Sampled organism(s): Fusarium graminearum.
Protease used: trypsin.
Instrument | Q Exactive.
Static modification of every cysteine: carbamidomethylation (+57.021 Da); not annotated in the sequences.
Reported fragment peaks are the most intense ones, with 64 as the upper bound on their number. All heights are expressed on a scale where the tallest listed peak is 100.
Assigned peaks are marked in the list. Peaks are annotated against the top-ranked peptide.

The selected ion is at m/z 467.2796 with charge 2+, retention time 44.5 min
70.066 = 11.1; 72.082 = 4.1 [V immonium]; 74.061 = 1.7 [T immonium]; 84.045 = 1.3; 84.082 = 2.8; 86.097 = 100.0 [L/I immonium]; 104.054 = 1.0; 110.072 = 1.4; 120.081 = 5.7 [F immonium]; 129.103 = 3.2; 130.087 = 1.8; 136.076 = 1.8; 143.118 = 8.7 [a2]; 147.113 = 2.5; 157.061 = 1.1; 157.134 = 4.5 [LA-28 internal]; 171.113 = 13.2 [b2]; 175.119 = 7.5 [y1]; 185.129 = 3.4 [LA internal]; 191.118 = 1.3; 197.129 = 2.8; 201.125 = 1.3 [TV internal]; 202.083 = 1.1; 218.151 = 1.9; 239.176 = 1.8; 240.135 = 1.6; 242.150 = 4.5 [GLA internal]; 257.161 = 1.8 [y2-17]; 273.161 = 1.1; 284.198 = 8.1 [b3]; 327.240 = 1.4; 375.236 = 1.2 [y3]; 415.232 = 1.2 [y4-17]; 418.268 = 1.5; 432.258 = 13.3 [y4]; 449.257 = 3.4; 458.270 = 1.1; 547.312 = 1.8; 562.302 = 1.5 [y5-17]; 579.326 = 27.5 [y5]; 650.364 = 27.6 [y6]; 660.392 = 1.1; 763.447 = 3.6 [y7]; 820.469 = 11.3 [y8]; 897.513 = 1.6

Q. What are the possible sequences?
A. LGLAFGTVR
Match probability: 0.99

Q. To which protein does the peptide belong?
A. 37S ribosomal protein rsm22 (MDCFG202_LOCUS358354, A0A9N8WU83, Gibberella zeae), residues 244 to 252; the same sequence is also encoded elsewhere (other genes: 1).

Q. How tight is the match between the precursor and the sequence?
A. Since the calculated m/z is 467.2795, the error works out to +0.3 ppm.